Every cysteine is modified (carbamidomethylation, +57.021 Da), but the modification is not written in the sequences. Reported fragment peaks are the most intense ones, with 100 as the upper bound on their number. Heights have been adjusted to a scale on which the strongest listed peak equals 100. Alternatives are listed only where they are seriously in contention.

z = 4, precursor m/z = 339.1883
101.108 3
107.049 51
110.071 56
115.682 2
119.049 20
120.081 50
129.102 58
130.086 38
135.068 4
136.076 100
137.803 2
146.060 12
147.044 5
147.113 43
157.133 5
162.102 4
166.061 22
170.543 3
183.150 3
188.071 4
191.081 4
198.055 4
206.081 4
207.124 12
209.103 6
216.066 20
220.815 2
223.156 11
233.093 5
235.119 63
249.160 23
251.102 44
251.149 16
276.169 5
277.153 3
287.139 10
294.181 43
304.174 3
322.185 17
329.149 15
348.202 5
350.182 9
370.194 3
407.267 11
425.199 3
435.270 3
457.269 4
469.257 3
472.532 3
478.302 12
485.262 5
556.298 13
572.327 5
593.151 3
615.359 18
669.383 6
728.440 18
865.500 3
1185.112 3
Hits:
- DYLPHIHAIFK (0.99)
Modifications: none | Molecular formula: C66H96N16O15 | Precursor error: -0.0 ppm | Share of listed intensity explained: 72% | Order not fixed by the main ion series: D1-P4
Annotation: 136.08 imm(Y) | 235.12 internal-PH | 129.10 y1-H2O | 110.07 imm(H) | 120.08 imm(F) | 251.10 a2 | 294.18 y2 | 147.11 y1 | 130.09 y1-NH3 | 728.44 y6 | 615.36 y5 | 322.19 internal-IHA | 251.15 internal-HI | 556.30 internal-PHIHA | 207.12 internal-PH-CO | 478.30 y4 | 223.16 internal-HI-CO | 407.27 y3 | 209.10 internal-HA | 669.38 internal-PHIHAI | 276.17 y2-H2O | 348.20 internal-LPH | 485.26 internal-PHIH | 435.27 internal-IHAI | 370.19 b6^2 | 865.50 y7 | 469.26 internal-HAIF | 277.15 y2-NH3 | 101.11 imm(K)

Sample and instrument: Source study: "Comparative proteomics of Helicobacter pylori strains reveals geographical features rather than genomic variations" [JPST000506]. Proteins were digested with trypsin.